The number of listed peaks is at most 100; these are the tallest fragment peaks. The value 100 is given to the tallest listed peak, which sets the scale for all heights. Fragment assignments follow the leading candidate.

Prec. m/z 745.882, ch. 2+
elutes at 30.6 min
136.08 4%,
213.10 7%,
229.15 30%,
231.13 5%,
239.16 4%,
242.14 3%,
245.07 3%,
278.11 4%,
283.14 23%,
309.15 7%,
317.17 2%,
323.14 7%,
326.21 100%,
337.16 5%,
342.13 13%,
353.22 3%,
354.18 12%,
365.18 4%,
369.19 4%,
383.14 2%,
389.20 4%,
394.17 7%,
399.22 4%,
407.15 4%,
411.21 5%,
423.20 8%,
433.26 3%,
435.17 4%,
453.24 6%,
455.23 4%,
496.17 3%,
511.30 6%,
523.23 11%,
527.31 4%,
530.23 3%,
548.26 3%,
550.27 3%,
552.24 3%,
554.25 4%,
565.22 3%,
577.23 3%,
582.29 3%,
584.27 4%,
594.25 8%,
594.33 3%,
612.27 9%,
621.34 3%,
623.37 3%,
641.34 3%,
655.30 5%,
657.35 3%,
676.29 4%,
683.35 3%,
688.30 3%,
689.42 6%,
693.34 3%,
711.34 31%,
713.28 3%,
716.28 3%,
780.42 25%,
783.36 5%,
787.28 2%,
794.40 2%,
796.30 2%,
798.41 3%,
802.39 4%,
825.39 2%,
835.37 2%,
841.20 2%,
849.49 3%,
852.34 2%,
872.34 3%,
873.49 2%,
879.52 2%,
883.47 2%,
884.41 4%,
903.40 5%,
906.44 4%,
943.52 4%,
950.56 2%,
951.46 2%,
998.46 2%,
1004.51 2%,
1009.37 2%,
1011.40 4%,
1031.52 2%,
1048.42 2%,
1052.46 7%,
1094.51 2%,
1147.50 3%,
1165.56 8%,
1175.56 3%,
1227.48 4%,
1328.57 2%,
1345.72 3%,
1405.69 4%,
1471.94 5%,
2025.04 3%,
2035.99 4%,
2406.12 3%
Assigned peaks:
- y2, 229.15
- y3, 326.21
- y6, 683.35
- y7, 780.42
- y8, 879.52
- y9, 950.56
- b6, 612.27
- b7, 711.34
- b10, 1052.46
- b11, 1165.56
- b5-H2O, 523.23
- b6-H2O, 594.25
- b7-H2O, 693.34
- b11-H2O, 1147.50
- a6, 584.27
- int. DE, 245.07
- int. PDE, 342.13
- int. PNAA, 354.18
- int. PDEI, 455.23
Interpretation: EEPNAAVPDEIPPL 0.99
Modifications: none
Chemical formula: C66H103N15O24
Calculated monoisotopic mass: 1489.7300 Da
Matched intensity: 47%
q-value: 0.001
Protein match: Heat shock protein HSP 90-beta (HSP90AB1, P08238)
Location: 698-711
Observed mass: 1489.749 Da
Order not fixed by the main ion series: E1-A5, D9-E10, P13-L14

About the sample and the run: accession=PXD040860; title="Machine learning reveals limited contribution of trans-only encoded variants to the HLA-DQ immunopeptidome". Sample source (organism): Homo sapiens. Experimental condition: run type: fraction series; strain: IHW09023; material: HLA-homozygous B lymphoblastoid cells; medium: RPMI with 15% fetal bovine serum and sodium pyruvate; extract: HLA-DQ-bound peptides (SPVL3 antibody affinity eluate); fraction: RP-HPLC fraction 23. Enzyme field: none; sample not digested. Instrument used: TripleTOF 5600.